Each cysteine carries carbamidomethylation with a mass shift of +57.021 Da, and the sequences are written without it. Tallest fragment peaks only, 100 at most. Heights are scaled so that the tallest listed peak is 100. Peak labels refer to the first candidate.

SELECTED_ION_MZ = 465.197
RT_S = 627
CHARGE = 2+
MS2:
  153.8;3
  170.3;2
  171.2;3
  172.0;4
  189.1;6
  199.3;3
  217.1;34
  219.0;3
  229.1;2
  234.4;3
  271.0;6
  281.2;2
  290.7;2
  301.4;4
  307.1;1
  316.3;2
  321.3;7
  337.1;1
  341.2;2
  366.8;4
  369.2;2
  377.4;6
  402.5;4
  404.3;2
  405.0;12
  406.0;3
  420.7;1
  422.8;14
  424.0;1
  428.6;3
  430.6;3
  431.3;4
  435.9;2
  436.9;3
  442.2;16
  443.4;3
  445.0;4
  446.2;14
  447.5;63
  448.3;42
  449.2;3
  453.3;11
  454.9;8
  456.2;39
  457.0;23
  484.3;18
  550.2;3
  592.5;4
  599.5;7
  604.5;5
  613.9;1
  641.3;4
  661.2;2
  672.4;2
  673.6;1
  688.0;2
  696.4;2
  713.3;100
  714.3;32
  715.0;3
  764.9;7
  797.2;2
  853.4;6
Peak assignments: y3+ +SSK (321.3); y4+ +Y (484.3); y5+ +D (599.5); y6+ +N (713.3); b2+ +SE (217.1); b4+ +ND (446.2); b2-H2O+ (199.3); a2+ (189.1); precursor-H2O++ (456.2); y6+ M+1 (714.3)
Top hit: SENDYSSK, probability 0.95
Molecular formula: C37H56N10O18 | Intensity explained: 45% | Bonds covered: 4 of 7 | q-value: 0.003 | Measured neutral mass: 928.379 Da

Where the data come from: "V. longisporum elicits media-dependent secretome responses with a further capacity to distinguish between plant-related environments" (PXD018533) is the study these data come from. Sample organism: Verticillium longisporum. Recorded for this sample: strain: Vl43; material: culture supernatant (exoproteome); medium: simulated xylem medium; time: 4 days in test medium after 4 days pre-culture. Proteolysis: trypsin. MS2 spectra: CID, acquired on LTQ Orbitrap Velos. Fragment m/z values are accurate only to about 0.5.